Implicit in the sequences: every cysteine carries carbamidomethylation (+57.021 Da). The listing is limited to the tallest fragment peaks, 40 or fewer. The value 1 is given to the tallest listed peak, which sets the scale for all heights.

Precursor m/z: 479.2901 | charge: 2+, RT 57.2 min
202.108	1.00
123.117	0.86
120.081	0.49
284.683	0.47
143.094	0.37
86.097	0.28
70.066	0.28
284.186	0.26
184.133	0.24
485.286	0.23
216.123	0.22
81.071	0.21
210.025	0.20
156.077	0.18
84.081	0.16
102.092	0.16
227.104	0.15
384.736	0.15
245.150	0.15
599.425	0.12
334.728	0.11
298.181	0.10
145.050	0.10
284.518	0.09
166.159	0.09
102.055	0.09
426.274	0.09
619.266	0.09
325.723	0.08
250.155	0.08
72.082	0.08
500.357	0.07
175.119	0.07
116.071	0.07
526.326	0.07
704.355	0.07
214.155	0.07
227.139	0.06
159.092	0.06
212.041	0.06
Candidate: GDSVVLVLR (fairly high, 90%)
Modifications: none
Molecular formula: C42H76N12O13
Bond coverage: 3 of 8
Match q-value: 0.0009
Observed mass: 956.566 Da
Identified fragments:
  175.119 y1 +R
  500.357 y4 +LVL
  599.425 y5 +V
  72.082 imm(V)
  86.097 imm(L/I)

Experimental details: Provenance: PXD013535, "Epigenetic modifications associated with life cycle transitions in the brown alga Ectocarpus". Organism of origin: Ectocarpus siliculosus. Conditions of this sample: strain: Ec32; material: histones from isolated nuclei; extract: acid-extracted histones, SDS-PAGE gel band, protease digest. Proteins were digested with trypsin. Instrument = Q Exactive HF-X; fragmentation = HCD.